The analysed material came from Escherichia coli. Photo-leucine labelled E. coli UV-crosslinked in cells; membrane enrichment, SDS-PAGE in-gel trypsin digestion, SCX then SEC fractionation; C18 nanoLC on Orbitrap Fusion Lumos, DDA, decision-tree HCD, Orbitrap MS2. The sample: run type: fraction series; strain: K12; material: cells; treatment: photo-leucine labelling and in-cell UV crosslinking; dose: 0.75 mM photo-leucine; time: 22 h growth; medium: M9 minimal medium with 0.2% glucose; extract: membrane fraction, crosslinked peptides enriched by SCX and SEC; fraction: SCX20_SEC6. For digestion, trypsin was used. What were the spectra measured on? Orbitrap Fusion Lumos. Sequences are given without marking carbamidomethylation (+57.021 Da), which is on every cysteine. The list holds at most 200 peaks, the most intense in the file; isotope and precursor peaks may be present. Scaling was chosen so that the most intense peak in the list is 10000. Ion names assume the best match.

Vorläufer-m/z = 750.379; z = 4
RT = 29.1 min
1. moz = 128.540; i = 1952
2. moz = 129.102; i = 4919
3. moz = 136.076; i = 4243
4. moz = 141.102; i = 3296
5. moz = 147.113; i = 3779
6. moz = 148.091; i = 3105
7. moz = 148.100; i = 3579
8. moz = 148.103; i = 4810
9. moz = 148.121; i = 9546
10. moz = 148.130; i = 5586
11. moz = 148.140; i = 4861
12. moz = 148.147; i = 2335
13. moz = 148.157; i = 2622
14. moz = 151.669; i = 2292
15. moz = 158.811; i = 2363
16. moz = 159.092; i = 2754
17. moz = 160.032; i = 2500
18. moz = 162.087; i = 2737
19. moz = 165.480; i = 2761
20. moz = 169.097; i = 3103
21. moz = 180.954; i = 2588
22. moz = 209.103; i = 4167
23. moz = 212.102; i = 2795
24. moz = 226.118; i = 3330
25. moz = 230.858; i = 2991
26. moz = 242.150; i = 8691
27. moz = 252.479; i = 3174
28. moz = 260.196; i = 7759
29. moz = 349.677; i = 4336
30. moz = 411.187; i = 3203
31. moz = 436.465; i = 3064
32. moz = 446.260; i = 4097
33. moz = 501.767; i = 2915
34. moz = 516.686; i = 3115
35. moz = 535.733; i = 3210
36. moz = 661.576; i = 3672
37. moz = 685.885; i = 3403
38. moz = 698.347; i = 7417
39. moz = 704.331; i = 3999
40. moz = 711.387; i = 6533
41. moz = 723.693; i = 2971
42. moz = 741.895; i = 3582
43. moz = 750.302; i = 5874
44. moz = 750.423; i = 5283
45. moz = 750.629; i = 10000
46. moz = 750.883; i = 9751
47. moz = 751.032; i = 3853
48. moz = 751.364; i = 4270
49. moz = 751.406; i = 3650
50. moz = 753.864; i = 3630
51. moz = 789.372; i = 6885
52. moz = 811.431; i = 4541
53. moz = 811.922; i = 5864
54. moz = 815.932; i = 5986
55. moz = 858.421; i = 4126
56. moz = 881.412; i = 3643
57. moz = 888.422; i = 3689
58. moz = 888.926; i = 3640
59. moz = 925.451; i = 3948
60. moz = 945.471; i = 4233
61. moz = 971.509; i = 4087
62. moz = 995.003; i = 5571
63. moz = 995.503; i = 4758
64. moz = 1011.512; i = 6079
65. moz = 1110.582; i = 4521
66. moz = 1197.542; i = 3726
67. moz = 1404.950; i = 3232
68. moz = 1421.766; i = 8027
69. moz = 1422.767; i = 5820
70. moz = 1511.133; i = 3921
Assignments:
mz,ion
147.113,y1 +K
260.196,y2 +I
446.260,y4 +GE
698.347,y6 +HD
349.677,y6^2+
811.431,y7 +L
1011.512,y9 +AE
1110.582,y10 +V
1421.766,y13 +PTI
711.387,y13^2+
242.150,b3 +AAV
535.733,b11^2+
789.372,b16^2+
888.422,b18^2+ +PT
129.102,y1-H2O
888.926,b18^2+ M+1
1422.767,y13 M+1
Peptide call: AAVVHSGGM[+15.9949]DEVSLHAPTIVAELHDGEIK, 90%
Protein match: Bifunctional protein TrpGD (trpGD, P00904); Residues: 413-441; Precursor neutral mass: 2997.487 Da; Residues whose order the peaks leave open: A1-V3, V4-E11, V12-A16, P17-T18, A21-E22, H24-D25, G26-E27